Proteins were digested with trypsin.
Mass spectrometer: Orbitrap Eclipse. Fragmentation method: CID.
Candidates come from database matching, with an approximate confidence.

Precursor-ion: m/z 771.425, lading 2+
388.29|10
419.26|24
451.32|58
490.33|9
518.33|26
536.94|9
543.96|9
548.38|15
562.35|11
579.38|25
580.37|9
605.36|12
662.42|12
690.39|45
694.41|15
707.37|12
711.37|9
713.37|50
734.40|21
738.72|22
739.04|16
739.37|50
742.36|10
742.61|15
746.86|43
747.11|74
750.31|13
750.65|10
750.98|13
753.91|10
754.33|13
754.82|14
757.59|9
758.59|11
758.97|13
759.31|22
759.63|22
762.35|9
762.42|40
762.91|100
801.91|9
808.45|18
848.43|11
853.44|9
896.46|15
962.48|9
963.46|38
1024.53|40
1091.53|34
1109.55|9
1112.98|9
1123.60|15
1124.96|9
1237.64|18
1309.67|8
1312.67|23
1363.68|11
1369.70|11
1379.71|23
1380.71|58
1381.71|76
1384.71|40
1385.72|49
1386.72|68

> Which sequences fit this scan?
(+304.21)-NVSENNEK(+304.21)
Match probability: 0.99

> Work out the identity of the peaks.
  419.26 b1
  451.32 y1
  490.33 a2
  518.33 b2
  562.35 y2-H2O
  580.37 y2
  605.36 b3
  694.41 y3
  734.40 b4
  762.42 parent-H2O++
  762.91 parent-NH3++
  808.45 y4
  962.48 b6
  1024.53 y6
  1091.53 b7
  1123.60 y7

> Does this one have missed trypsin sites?
None present.

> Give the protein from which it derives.
Golgi protein 2 (PF3D7_1123500, Q8IIC8), residues 498 to 505.